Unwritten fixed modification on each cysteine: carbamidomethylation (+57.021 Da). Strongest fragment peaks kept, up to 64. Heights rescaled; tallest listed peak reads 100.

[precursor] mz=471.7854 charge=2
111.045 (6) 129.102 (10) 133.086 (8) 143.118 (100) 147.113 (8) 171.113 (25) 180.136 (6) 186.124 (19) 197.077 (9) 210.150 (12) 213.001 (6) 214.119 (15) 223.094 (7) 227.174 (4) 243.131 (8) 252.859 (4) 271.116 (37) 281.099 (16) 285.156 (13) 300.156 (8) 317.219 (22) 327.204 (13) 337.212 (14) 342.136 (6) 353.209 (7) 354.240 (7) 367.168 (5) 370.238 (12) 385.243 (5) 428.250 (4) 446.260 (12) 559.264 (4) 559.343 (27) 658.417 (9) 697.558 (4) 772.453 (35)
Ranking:
  AVNVLEGLK, high
Formula: C42H75N11O13 | Precursor mass error: +1.8 ppm | Explained intensity: 63% | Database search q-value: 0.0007 | Source protein: Chaperonin GroEL (groEL, S7WCK4) | Species: Acinetobacter junii | Neutral mass: 941.556 Da
What each peak is: 129.102 y1-H2O | 143.118 a2 | 147.113 y1 | 171.113 b2 | 186.124 internal VN-CO | 214.119 internal VN | 285.156 b3 | 300.156 internal LEG | 317.219 y3 | 327.204 internal NVL | 428.250 y4-H2O | 446.260 y4 | 559.343 y5 | 658.417 y6 | 772.453 y7

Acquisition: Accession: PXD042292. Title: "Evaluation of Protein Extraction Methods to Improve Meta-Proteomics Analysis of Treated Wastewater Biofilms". The enzyme used for digestion was trypsin. Mass spectrometer used: Q Exactive HF.